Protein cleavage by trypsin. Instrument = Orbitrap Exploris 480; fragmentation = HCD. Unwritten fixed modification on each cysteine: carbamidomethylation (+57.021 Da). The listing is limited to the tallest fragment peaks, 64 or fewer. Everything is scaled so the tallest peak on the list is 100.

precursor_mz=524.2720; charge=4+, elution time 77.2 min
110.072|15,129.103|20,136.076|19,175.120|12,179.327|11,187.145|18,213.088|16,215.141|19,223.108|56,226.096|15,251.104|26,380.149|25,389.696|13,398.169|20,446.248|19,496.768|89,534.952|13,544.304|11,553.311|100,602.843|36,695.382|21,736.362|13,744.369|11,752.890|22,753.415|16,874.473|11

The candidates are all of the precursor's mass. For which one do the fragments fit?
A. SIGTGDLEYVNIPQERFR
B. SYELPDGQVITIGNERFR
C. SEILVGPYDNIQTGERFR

B
Ion types: b and y; matched: 1 for A, 10 for B and 1 for C.

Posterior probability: 0.99
Peaks accounted for: 175.120 (y1 +R), 389.696 (y6^2+), 446.248 (y7^2+ +I), 496.768 (y8^2+ +T), 553.311 (y9^2+ +I), 602.843 (y10^2+ +V), 695.382 (y12^2+ +GQ), 752.890 (y13^2+ +D), 251.104 (b2 +SY), 380.149 (b3 +E), 544.304 (y9-18^2+), 223.108 (a2), 187.145 (int. IT-28), 213.088 (int. PD), 215.141 (int. IT), 398.169 (int. PDGQ), 136.076 (imm(Y))